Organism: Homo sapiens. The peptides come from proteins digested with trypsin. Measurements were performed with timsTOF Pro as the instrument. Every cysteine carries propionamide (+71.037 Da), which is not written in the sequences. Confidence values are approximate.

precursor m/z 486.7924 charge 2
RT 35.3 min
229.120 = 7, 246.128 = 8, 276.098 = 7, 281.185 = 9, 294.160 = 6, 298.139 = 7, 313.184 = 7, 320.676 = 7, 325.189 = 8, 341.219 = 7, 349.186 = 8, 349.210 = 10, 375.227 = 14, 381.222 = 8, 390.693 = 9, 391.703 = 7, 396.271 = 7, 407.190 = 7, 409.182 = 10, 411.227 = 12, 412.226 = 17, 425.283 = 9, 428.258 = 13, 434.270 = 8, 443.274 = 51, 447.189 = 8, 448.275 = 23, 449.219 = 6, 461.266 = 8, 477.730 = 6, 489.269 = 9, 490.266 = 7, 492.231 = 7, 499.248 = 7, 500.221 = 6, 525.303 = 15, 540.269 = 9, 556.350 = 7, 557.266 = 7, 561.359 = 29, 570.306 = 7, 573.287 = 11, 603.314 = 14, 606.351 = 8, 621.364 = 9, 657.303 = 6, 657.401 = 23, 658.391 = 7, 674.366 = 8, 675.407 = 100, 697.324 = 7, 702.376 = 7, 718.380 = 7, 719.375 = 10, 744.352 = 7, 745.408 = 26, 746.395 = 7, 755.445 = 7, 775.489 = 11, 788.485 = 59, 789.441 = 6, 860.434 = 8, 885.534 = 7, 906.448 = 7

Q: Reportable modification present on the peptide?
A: No, there is none to report.

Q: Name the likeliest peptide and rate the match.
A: SPINIVTTK
How sure: 0.99
Lower-ranked matches: none found

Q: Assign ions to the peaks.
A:
  281.19 y5^2+
  325.19 int. PIN
  341.22 int. INI
  349.21 y3
  412.23 b4
  434.27 y8-H2O^2+
  443.27 y8^2+
  448.28 y4
  525.30 b5
  561.36 y5
  606.35 b6-H2O
  657.40 y6-H2O
  675.41 y6
  788.49 y7
  885.53 y8

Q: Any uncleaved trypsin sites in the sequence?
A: No site was missed.

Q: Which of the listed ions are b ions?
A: b4 and b5.